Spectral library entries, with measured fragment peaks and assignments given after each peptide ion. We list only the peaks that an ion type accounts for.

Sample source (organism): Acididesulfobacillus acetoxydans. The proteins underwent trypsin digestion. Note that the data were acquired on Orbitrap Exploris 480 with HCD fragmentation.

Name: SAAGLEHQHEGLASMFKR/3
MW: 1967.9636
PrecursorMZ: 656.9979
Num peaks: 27
102.06 14 Imm-E
110.07 23 Imm-H
120.08 50 Imm-F
131.08 90 a2+
159.08 79 b2+
175.12 39 y1+
230.12 15 b3+
287.14 12 b4+
530.75 13 b10++
559.26 17 b11++
580.63 17 y15+++
604.31 40 y16+++
615.80 11 b12++
627.99 16 y17+++
651.34 19 y5-NH3+
668.36 28 y5+
720.86 31 y12++
721.36 31 y12++ M+1
739.40 42 y6+
776.39 15 y13-H2O++
785.39 33 y13++
870.44 67 y15++
897.46 12 y16-NH3++
905.96 100 y16++
909.50 47 y8+
1038.54 21 y9+
1175.60 25 y10+
Probability: 0.99